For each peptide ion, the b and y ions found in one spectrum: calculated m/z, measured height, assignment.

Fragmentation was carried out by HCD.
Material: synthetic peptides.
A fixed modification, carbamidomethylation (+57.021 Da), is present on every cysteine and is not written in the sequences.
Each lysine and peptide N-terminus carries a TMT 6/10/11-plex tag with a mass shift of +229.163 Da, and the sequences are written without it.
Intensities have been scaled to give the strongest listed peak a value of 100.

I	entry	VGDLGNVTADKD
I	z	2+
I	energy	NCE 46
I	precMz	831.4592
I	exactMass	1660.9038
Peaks
329.239  21 "b1"
386.260  12 "b2"
491.303  37 "y2"
501.287  100 "b3"
606.330  7 "y3"
614.371  10 "b4"
671.393  13 "b5"
677.367  9 "y4"
778.414  9 "y5"
785.435  36 "b6"
877.483  3 "y6"
884.504  6 "b7"
985.552  4 "b8"
1048.547  3 "y8"
1161.631  2 "y9"
1171.616  3 "b10"
//

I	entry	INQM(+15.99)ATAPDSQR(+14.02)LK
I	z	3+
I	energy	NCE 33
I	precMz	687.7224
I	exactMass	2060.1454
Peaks
343.254  17 "b1"
376.276  11 "y1"
394.271  2 "y4++"
437.787  100 "y5++"
457.297  7 "b2"
489.360  10 "y2"
495.301  1 "y6++"
543.827  9 "y7++"
579.346  10 "y8++"
585.356  8 "b3"
629.869  6 "y9++"
665.388  11 "y10++"
732.391  3 "b4"
738.906  3 "y11++"
786.904  2 "b12++"
802.935  2 "y12++"
803.428  3 "b5"
859.956  7 "y13++"
874.567  2 "y5"
904.476  2 "b6"
975.513  6 "b7"
1086.647  5 "y7"
1157.684  1 "y8"
1187.593  7 "b9"
1258.732  1 "y9"
1329.769  1 "y10"
//

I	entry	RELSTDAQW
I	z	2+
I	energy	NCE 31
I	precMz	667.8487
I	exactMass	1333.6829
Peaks
205.097  9 "y1"
333.156  2 "y2"
386.271  2 "b1"
466.256  100 "b6++"
501.775  18 "b7++"
515.314  3 "b2"
565.804  51 "b8++"
628.398  2 "b3"
715.430  1 "b4"
816.478  2 "b5"
931.505  38 "b6"
1002.542  22 "b7"
1130.600  19 "b8"
//

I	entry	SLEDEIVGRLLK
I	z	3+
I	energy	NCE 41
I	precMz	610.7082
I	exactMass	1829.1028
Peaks
317.202  30 "b1"
376.276  65 "y1"
379.776  5 "y4++"
408.287  9 "y5++"
430.286  19 "b2"
457.821  7 "y6++"
489.360  49 "y2"
514.363  40 "y7++"
559.329  27 "b3"
578.884  89 "y8++"
602.444  45 "y3"
614.840  28 "b9++"
636.398  20 "y9++"
671.382  5 "b10++"
674.356  99 "b4"
700.919  11 "y10++"
727.924  7 "b11++"
757.461  16 "y11++"
803.398  100 "b5"
815.566  6 "y5"
914.635  6 "y6"
916.482  38 "b6"
1015.551  8 "b7"
1027.719  3 "y7"
1072.572  4 "b8"
1156.761  2 "y8"
1271.788  4 "y9"
1400.831  3 "y10"
//